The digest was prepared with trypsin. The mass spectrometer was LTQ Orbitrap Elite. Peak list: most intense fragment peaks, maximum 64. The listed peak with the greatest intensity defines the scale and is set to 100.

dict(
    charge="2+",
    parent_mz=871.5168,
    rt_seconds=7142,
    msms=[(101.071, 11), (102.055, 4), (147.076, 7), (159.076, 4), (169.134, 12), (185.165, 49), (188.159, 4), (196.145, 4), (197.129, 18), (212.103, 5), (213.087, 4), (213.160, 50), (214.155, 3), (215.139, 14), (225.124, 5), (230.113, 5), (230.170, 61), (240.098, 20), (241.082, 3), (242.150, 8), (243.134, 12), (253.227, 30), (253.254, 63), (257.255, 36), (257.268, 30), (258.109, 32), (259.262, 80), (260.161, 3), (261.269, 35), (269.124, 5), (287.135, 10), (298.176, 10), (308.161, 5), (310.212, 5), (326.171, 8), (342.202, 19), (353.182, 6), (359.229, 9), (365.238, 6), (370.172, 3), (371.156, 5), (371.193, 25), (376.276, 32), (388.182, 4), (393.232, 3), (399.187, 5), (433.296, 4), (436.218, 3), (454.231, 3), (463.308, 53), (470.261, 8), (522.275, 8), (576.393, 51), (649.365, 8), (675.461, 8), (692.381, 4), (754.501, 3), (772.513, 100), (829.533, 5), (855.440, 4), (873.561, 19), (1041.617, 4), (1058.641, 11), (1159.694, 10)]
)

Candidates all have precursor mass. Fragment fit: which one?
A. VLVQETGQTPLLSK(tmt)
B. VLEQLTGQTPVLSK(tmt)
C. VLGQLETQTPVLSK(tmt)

Option B. b and y ions matched to peaks: 4 for A, 11 for B and 7 for C.

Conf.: almost certain, 99%
Matched peaks: {"101.07": "immonium Q", "102.06": "immonium E", "185.17": "a2+", "213.16": "b2+", "230.17": "whole tag", "269.12": "int. TGQ-H2O", "287.14": "int. TGQ", "298.18": "int. TPV", "310.21": "int. PVL", "342.20": "b3+", "353.18": "int. LEQ-H2O", "371.19": "int. LEQ", "376.28": "y1+", "388.18": "int. TGQT", "463.31": "y2+", "470.26": "b4+", "576.39": "y3+", "675.46": "y4+", "754.50": "y5-H2O+", "772.51": "y5+", "873.56": "y6+", "1041.62": "y8-NH3+", "1058.64": "y8+", "1159.69": "y9+"}